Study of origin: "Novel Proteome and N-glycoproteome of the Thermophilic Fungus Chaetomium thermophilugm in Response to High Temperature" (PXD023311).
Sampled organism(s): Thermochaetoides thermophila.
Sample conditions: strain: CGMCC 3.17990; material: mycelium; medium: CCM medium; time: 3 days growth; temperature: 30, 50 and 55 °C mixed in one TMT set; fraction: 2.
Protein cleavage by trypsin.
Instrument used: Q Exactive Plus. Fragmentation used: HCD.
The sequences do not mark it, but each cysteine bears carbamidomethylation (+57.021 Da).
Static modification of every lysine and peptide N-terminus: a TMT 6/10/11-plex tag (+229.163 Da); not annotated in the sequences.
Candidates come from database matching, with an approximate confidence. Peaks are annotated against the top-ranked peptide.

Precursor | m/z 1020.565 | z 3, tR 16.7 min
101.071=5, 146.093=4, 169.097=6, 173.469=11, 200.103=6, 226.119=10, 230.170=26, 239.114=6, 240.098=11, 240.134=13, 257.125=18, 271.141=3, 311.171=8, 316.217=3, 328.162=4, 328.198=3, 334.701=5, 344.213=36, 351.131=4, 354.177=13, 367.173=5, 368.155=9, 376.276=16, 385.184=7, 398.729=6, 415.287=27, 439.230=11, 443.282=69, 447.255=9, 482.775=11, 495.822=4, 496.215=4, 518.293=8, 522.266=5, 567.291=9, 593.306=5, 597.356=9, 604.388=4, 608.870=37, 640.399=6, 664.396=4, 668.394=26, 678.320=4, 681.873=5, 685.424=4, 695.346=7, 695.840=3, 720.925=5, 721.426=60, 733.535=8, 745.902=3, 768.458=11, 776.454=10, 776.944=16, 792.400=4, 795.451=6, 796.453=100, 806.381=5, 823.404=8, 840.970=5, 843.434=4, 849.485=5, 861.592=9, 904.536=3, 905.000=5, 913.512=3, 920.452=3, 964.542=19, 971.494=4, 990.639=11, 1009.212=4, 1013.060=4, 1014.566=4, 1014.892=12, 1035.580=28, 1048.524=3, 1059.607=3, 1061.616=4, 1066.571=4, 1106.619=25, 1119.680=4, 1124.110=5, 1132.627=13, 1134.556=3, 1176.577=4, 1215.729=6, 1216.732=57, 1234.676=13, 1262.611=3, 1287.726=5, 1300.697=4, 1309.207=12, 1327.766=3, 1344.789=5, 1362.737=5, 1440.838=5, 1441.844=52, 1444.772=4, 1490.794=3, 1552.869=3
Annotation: 796.453 is b6; 443.282 is b2; 721.426 is y8(2+); 1216.732 is y6; 1441.844 is y8; 608.870 is y6(2+); 344.213 is b1; 1035.580 is b9; 415.287 is a2; 668.394 is b5; 230.170 is tag ion; 1106.619 is b10; 964.542 is b8; 257.125 is int QQ; 376.276 is y1; 776.944 is y9-NH3(2+); 354.177 is int QQP; 1132.627 is y16(2+); 1234.676 is b11; 240.134 is int PAA; 1309.207 is y20(2+); 1014.892 is precursor-NH3(3+); 768.458 is a6; 439.230 is int PAAAQ; 990.639 is y4; 776.454 is y9-H2O(2+); 226.119 is int QP; 861.592 is y3; 567.291 is int PAAAQQ; 597.356 is b4; 733.535 is y2; 311.171 is int PAAA; 385.184 is int QQQ; 169.097 is int PA; 640.399 is a5; 200.103 is int AQ; 1124.110 is y16-NH3(2+); 101.071 is imm. Q; 840.970 is y10-NH3(2+); 1362.737 is b12; 1344.789 is y7; 849.485 is y10(2+); 905.000 is y11-NH3(2+); 522.266 is int PGAQPA; 1300.697 is y20-NH3(2+); 495.822 is y4(2+); 328.162 is int AQQ; 1119.680 is y5; 1013.060 is y13(2+); 1014.566 is precursor-H2O(3+); 1490.794 is b13; 1552.869 is y9-NH3; 316.217 is a1; 271.141 is int AAQ; 1327.766 is y7-NH3; 913.512 is y11(2+)
Putative peptide: NVPGAQPAAAQQQQPQPEEQKK (0.99)
Formula: C124[13C]12H222N35[15N]3O41 | Monoisotopic mass: 3058.6768 Da | Share of listed intensity explained: 80% | Source protein: Dolichyl-phosphate-mannose--protein mannosyltransferase (CTHT_0008630, G0S039) | Protein positions: 23-44 | Taxon: Chaetomium thermophilum | Order taken from the database: P3-G4, P7-A8